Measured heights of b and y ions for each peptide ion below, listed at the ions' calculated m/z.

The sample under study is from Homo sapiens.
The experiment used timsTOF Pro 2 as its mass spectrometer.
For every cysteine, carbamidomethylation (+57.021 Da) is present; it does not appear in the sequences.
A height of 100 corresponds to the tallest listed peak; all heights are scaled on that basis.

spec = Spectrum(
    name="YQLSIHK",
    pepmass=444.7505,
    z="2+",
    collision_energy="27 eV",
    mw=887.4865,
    m_z=[284.17,292.13,397.26,484.29,492.25,597.37,605.33,725.43],
    RelativeIntensity=[80,13,15,46,22,100,14,6],
    ann=["y2","b2","y3","y4","b4","y5","b5","y6"]
)

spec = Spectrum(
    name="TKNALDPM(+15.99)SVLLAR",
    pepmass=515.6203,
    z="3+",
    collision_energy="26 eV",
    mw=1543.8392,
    m_z=[322.17,344.19,359.24,370.70,444.22,451.76,472.32,528.31,571.39,643.34,658.42,722.40,805.46,887.43,902.51,974.46,1073.53],
    RelativeIntensity=[89,20,35,82,13,100,83,36,58,37,51,10,32,12,9,50,45],
    ann=["b6²⁺","b3","y3","b7²⁺","b8²⁺","y8²⁺","y4","b5","y5","b6","y6","y13²⁺","y7","b8","y8","b9","b10"]
)

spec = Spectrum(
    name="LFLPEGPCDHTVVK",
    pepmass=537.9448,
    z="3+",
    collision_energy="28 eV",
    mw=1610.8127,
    m_z=[246.18,261.16,345.25,446.30,478.24,506.75,571.27,583.36,600.34,619.80,676.34,698.38,858.41,955.47,1012.49,1141.53,1238.58],
    RelativeIntensity=[11,16,13,20,20,19,30,5,22,100,38,25,5,31,5,17,5],
    ann=["y2","b2","y3","y4","y8²⁺","y9²⁺","y10²⁺","y5","b5","y11²⁺","y12²⁺","y6","y7","y8","y9","y10","y11"]
)

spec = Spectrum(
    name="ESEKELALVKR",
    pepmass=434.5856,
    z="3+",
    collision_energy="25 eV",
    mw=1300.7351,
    m_z=[258.19,303.21,402.28,414.77,474.22,478.82,515.37,586.40,586.85,603.26,699.49,716.35,828.53,900.47,956.63],
    RelativeIntensity=[70,30,100,45,33,47,75,73,7,25,30,40,8,52,35],
    ann=["y4²⁺","y2","y3","y7²⁺","b4","y8²⁺","y4","y5","y10²⁺","b5","y6","b6","y7","b8","y8"]
)

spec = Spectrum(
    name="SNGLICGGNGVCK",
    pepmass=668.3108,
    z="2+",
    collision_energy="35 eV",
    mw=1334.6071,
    m_z=[202.08,259.10,307.14,372.19,406.21,463.23,485.27,577.28,634.30,691.32,759.35,851.35,930.41,964.43,1077.52,1134.54],
    RelativeIntensity=[23,66,22,57,19,25,22,20,16,68,12,100,14,46,33,24],
    ann=["b2","b3","y2","b4","y3","y4","b5","y5","y6","y7","b8","y8","b10","y9","y10","y11"]
)

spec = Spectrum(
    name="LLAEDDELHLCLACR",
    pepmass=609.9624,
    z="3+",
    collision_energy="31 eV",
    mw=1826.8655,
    m_z=[406.19,465.23,519.27,521.77,586.29,643.80,679.30,747.37,765.84,792.39,801.36,857.90,899.44,929.44,1042.53,1171.57,1401.62],
    RelativeIntensity=[14,66,100,71,99,40,73,86,75,15,67,14,15,14,70,27,16],
    ann=["y3","y7²⁺","y4","y8²⁺","y9²⁺","y10²⁺","y5","b13²⁺","y12²⁺","y6","y13²⁺","y14²⁺","b8","y7","y8","y9","y11"]
)

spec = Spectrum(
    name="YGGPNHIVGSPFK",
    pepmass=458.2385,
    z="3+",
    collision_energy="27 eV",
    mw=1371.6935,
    m_z=[294.18,391.23,442.75,489.21,499.77,535.29,548.30,576.81,605.32,626.27,634.36,747.44],
    RelativeIntensity=[28,100,53,12,10,61,40,27,56,32,21,55],
    ann=["y2","y3","y8²⁺","b5","y9²⁺","y5","y10²⁺","y11²⁺","y12²⁺","b6","y6","y7"]
)

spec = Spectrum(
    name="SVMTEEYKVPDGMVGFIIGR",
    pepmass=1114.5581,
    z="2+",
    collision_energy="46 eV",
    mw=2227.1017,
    m_z=[345.22,662.40,677.28,761.47,840.34,949.53,968.44,1067.51,1161.61,1260.68,1388.77],
    RelativeIntensity=[59,87,100,67,26,72,59,79,62,33,56],
    ann=["y3","y6","b6","y7","b7","y9","b8","b9","y11","y12","y13"]
)

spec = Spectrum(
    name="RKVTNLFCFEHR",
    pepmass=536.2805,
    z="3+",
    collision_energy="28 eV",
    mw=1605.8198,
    m_z=[300.18,312.18,441.22,448.20,485.32,588.29,599.36,712.45,748.32,859.51,895.39],
    RelativeIntensity=[66,50,89,66,63,76,91,51,70,37,100],
    ann=["b5²⁺","y2","y3","y6²⁺","b4","y4","b5","b6","y5","b7","y6"]
)

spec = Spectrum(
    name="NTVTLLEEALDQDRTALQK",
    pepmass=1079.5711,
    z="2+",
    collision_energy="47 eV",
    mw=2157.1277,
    m_z=[315.17,388.26,416.21,529.30,716.44,971.50,1074.55,1084.59,1187.64,1387.72,1516.76],
    RelativeIntensity=[53,27,62,52,50,44,100,36,32,41,17],
    ann=["b3","y3","b4","b5","y6","b9","y9","b10","y10","y12","y13"]
)

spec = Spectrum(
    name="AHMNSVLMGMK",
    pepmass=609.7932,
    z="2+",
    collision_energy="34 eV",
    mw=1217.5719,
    m_z=[209.10,278.15,335.17,340.14,454.19,466.22,541.22,579.30,640.29,678.37,753.37,765.40,879.44,941.43,1010.48],
    RelativeIntensity=[57,100,72,34,37,12,52,36,48,12,52,56,28,38,60],
    ann=["b2","y2","y3","b3","b4","y4","b5","y5","b6","y6","b7","y7","y8","b9","y9"]
)

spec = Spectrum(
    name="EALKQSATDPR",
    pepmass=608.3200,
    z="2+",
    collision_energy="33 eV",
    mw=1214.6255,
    m_z=[272.17,314.17,570.32,646.32,657.36,728.39,774.37,944.47],
    RelativeIntensity=[100,35,41,7,18,16,19,15],
    ann=["y2","b3","b5","y6","b6","b7","y7","b9"]
)

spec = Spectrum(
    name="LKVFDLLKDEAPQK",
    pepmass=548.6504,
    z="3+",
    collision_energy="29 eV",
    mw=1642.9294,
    m_z=[275.17,341.25,372.22,408.22,443.26,521.30,536.82,578.81,603.35,652.35,687.33,701.88,716.43,765.93,815.43,928.51,957.61,1156.62,1201.68,1402.76],
    RelativeIntensity=[27,8,57,20,45,100,20,38,16,16,8,47,24,32,30,7,7,10,9,9],
    ann=["y2","b3","y3","y7²⁺","y4","y9²⁺","b9²⁺","y10²⁺","b5","y11²⁺","y6","y12²⁺","b6","y13²⁺","y7","y8","b8","y10","b10","y12"]
)